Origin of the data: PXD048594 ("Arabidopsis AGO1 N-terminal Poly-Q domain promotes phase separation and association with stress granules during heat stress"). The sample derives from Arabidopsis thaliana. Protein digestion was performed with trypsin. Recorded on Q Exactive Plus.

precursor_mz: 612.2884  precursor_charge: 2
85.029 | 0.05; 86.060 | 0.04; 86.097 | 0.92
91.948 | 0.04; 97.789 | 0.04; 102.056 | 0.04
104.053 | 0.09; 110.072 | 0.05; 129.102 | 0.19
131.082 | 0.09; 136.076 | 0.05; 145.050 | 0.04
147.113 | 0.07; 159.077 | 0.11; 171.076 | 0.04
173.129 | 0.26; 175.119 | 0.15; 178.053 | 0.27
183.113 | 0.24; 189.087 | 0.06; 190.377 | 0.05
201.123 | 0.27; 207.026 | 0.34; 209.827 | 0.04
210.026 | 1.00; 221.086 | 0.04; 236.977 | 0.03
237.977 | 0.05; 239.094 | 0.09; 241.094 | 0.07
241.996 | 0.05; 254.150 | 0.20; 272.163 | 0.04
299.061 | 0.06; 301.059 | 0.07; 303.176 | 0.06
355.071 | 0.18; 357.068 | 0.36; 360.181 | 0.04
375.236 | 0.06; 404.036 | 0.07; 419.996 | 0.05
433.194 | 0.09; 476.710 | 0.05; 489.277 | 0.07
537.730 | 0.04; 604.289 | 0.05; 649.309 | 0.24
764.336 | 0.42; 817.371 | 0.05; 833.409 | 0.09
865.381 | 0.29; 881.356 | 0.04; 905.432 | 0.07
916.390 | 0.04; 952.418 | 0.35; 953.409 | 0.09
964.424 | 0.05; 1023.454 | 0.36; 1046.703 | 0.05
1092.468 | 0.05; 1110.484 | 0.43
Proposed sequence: ISASTN(deam)C(cam)NTVR
Confidence: 0.99
Modifications: deamidation on N6 and carbamidomethylation on C7
Elemental formula: C47H82N16O20S
Monoisotopic mass: 1222.5612 Da
Explained intensity: 53%
Bond coverage: 9 of 10
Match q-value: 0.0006
Organism: Arabidopsis thaliana
Neutral mass: 1222.562 Da
Peak labels: 86.097 imm. L/I | 1110.484 y10 | 764.336 y6 | 1023.454 y9 | 952.418 y8 | 865.381 y7 | 201.123 b2 | 173.129 a2 | 183.113 b2-H2O | 649.309 y5 | 254.150 b3-H2O | 175.119 y1 | 159.077 int(SA) | 131.082 int(SA-CO) | 433.194 y7²⁺ | 489.277 y4 | 189.087 int(ST) | 375.236 y3 | 1092.468 y10-H2O | 476.710 y8²⁺ | 272.163 b3 | 171.076 int(ST-H2O)